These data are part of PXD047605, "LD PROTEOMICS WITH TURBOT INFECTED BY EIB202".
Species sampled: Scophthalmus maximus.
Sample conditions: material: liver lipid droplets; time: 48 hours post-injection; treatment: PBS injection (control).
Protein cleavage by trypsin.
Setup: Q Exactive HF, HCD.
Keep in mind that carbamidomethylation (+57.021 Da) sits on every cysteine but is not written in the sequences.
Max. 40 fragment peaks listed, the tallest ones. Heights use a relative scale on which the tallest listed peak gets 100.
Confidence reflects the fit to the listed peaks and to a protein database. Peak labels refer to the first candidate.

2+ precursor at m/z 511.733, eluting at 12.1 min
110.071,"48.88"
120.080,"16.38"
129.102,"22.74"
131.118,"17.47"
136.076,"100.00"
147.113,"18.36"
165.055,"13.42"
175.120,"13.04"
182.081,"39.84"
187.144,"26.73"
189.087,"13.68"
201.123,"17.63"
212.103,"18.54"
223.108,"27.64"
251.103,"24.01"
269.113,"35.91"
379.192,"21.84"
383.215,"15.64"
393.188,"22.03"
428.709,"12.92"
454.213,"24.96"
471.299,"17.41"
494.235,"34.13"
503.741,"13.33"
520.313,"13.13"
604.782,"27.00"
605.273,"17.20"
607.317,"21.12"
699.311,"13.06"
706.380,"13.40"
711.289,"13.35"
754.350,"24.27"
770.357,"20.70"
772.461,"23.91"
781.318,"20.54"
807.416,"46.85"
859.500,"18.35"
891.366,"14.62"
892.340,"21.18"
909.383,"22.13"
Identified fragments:
110.071	immonium H
136.076	immonium Y
182.081	y1
251.103	y2-18
269.113	y2
494.235	b4
607.317	b5
754.350	b6
781.318	y6
891.366	y7-18
909.383	y7
Sequences that fit: {"IQDHIM(+15.99)SY": "near certain, 99%"}
PTMs: oxidation on M6
Formula: C44H67N11O15S
Backbone bonds with an ion: 6 of 7
Measured neutral mass: 1021.451 Da